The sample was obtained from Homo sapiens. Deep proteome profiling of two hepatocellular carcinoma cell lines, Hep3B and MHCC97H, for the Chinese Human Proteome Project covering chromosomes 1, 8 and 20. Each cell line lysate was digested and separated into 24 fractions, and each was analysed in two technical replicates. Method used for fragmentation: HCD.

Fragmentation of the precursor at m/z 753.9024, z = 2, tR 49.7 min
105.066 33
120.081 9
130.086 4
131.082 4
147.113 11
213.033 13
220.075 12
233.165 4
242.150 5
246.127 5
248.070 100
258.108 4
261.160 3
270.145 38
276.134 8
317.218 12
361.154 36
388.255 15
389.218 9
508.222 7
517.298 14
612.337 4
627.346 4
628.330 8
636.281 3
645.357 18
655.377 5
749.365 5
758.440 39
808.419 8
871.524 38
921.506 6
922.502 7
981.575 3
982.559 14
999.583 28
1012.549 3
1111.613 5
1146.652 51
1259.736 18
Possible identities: {"SC[Carbamidomethyl]IFQLLQEAGIK": "near certain, 99%"}
PTMs: carbamidomethylation on C2; Calculated monoisotopic mass: 1505.7912 Da; Precursor mass error: -0.6 ppm; Matched intensity: 79%; Bond coverage: 10 of 12; Source protein: Bifunctional phosphoribosylaminoimidazole carboxylase/phosphoribosylaminoimidazole succinocarboxamide synthetase (PAICS, P22234); Residues: 62-74; Organism: Homo sapiens; Precursor neutral mass: 1505.790 Da; Order not shown by the fragments: S1-C2, G11-I12
Fragment annotation: Imm-F (120.081), y(1)-NH3 (130.086), y(1) (147.113), a(2) (220.075), int. IF-CO (233.165), int. QL (242.150), b(2) (248.070), int. QE (258.108), int. IF (261.160), int. FQ (276.134), y(3) (317.218), b(3) (361.154), y(4) (388.255), int. IFQ (389.218), b(4) (508.222), y(5) (517.298), y(6)-H2O (627.346), y(6)-NH3 (628.330), b(5) (636.281), y(6) (645.357), b(6) (749.365), y(7) (758.440), y(8) (871.524), y(9)-H2O (981.575), y(9)-NH3 (982.559), y(9) (999.583), y(10) (1146.652), y(11) (1259.736)